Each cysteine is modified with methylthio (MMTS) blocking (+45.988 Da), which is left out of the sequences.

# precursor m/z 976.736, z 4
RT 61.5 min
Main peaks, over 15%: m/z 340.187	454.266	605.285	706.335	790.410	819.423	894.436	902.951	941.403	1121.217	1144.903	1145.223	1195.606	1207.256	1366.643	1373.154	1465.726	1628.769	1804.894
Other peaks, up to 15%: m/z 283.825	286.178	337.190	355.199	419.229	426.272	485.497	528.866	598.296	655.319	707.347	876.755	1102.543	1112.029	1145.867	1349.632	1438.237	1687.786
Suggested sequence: LATSVAGSGSTVKPIEEEDEVPELVGNFEEASKEEVK (good)
PTMs: none
Chemical formula: C168H271N41O65
Theoretical neutral mass: 3902.9161 Da
Explained intensity: 57%
Bond coverage: 9 of 36
Measured neutral mass: 3902.915 Da
Fragment assignments:
902.951 → y16^2+
1804.894 → y16
1144.903 → y32^3+
1366.643 → y12
1465.726 → y13
1121.217 → y31^3+
454.266 → b5-18
340.187 → internal PIE
1373.154 → y24^2+
894.436 → y16-17^2+
1195.606 → y10
355.199 → b4-18
598.296 → y10^2+
1349.632 → y12-17
286.178 → b3
655.319 → y11^2+
426.272 → internal TVKP

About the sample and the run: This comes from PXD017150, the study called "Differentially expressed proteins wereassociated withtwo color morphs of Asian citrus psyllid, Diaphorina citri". The sample comes from Diaphorina citri. Protease used: trypsin. What were the spectra measured on? Q Exactive.